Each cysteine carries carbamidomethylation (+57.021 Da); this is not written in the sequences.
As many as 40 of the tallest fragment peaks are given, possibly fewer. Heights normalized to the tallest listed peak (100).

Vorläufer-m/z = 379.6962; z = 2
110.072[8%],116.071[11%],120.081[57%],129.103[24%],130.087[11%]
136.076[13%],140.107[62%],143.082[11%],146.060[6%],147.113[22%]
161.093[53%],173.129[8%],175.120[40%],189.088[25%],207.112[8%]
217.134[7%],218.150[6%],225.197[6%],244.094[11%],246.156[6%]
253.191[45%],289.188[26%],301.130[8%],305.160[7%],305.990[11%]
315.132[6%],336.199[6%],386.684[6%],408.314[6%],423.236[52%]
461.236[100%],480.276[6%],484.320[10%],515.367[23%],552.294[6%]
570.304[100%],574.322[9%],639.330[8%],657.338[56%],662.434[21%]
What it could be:
* TSFTFR (confidence 95%)
Modifications: none
Calculated monoisotopic mass: 757.3759 Da
Precursor mass error: +2.6 ppm
Intensity explained: 45%
Taxon: Homo sapiens
Assignments: 120.081 (F immonium) | 161.093 (a2) | 175.120 (y1) | 189.088 (b2) | 305.160 (y2-NH3) | 423.236 (y3) | 552.294 (y4-H2O) | 570.304 (y4) | 639.330 (y5-H2O) | 657.338 (y5)

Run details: Sample: Homo sapiens. The proteins had been digested by trypsin. Acquired with HCD fragmentation.